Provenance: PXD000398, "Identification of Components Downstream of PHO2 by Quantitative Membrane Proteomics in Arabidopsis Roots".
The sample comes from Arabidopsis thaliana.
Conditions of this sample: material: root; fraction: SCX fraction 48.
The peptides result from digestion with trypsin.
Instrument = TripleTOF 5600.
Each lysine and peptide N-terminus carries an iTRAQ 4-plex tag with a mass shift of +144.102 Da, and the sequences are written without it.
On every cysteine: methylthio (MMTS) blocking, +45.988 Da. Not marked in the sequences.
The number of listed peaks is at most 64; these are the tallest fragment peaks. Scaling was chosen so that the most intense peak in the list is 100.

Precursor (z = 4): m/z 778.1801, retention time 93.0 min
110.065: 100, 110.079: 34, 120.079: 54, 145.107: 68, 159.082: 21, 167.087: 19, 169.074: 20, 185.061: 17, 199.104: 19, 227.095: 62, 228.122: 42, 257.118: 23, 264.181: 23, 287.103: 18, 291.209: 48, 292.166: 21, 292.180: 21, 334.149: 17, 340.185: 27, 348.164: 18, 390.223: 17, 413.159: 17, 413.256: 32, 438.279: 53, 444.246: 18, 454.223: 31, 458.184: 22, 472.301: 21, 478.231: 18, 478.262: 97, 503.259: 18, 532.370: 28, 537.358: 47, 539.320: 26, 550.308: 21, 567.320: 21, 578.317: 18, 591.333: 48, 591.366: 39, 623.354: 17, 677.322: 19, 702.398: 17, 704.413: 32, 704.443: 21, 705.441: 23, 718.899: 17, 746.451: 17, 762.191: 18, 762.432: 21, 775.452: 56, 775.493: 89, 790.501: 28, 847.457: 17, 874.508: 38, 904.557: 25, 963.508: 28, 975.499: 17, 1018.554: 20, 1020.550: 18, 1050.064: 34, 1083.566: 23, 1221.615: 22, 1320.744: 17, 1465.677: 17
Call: FWILAVHPEINLLAAGHDNGM(ox)IVFK
Match probability: 90%
Could also be: nothing close
Mass error: +2.8 ppm; Bond coverage: 10 of 24
Matched peaks:
478.26,b2
775.45,b5
120.08,Imm-F
438.28,y2
291.21,y1
591.33,b3
537.36,y3
1050.06,y18^2
413.26,WIL internal
704.41,b4
340.19,PEI internal
1083.57,y8
264.18,a1
1221.62,b21-H2O^2
292.18,b1